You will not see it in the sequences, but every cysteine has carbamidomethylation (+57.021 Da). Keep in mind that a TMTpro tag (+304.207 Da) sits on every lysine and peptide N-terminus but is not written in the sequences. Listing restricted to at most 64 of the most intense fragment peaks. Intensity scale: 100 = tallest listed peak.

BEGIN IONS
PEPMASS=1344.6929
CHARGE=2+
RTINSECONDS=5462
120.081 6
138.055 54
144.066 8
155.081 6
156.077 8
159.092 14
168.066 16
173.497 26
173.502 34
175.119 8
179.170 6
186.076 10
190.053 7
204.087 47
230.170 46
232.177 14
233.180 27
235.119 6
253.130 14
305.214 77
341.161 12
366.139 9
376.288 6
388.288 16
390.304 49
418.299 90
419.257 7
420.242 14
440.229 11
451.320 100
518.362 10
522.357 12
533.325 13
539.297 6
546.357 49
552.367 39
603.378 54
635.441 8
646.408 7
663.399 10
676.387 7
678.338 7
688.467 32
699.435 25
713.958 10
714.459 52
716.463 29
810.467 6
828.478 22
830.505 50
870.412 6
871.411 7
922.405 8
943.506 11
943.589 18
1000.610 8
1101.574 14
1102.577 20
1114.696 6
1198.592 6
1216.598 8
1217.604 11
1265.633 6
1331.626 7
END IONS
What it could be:
1. LQGINLGLEDDDGTDEFTK (prob. 99%)
Molecular formula: C104[13C]14H188N24[15N]4O42
Backbone bonds with an ion: 15 of 18
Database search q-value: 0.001
Source protein: Centrosomal protein of 97 kDa (Cep97, D4AC95)
Location: 420-438
Protein's organism: Rattus norvegicus
Precursor neutral mass: 2687.371 Da
Residues whose order the peaks leave open: L8-D10, G13-T14
Peak identities: imm F 120.081; tag ion 305.214; a1 390.304; b1 418.299; y1 451.320; a2 518.362; b2 546.357; y2 552.367; b3 603.378; a4 688.467; y3 699.435; b4 716.463; y4-H2O 810.467; y4 828.478; b5 830.505; y5 943.506; b6 943.589; b7 1000.610; y7 1101.574; y8-H2O 1198.592; y8 1216.598; y8 13C 1217.604; y9 1331.626

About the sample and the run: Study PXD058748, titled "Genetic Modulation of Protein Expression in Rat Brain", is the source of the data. The sample was taken from Rattus norvegicus. The sample was digested using trypsin. Spectra were recorded on Orbitrap Fusion using HCD fragmentation.